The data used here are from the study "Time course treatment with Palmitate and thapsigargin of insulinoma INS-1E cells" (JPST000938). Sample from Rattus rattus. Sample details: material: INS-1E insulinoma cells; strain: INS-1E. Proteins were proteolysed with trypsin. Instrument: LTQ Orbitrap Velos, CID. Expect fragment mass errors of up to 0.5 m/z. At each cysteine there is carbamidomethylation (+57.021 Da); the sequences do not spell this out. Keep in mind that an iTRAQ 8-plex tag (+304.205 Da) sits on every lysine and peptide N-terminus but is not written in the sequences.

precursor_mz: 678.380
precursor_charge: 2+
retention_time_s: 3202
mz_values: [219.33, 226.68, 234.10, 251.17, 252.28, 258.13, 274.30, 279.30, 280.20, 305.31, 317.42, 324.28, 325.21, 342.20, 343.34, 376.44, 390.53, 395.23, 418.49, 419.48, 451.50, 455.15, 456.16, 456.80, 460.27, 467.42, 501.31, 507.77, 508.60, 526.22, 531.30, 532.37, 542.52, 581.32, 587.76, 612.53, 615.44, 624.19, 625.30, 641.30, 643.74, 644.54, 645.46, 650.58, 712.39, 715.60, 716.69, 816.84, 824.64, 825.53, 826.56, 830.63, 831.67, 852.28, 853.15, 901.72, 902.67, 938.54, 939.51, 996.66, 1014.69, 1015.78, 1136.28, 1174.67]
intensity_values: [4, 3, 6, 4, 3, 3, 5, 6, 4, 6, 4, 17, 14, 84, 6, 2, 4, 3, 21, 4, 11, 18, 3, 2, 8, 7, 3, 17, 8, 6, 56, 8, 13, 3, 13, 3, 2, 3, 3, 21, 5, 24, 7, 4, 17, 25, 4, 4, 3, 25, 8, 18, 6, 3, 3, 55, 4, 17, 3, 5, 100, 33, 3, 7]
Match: LILADALCY [firm, 99%]
Protein match: Cytosol aminopeptidase (Lap3, Q68FS4) | Observed mass: 1354.745 Da | Specificity: one end was not made by the enzyme | Residues whose order the peaks leave open: none
Interpreted peaks:
- b7, 1014.69
- y2, 342.20
- b2, 531.30
- b6, 901.72
- b7 isotope, 1015.78
- y7, 825.53
- b4, 715.60
- b3, 644.54
- b1, 418.49
- y5, 641.30
- b5, 830.63
- y3, 455.15
- y6, 712.39
- y2-H2O, 324.28
- y8, 938.54
- b2 isotope, 532.37
- y7 isotope, 826.56
- b8, 1174.67
- b3 isotope, 645.46
- b5 isotope, 831.67
- y4, 526.22
- b7-H2O, 996.66
- b4 isotope, 716.69
- b1 isotope, 419.48
- b6 isotope, 902.67
- y8 isotope, 939.51
- y3 isotope, 456.16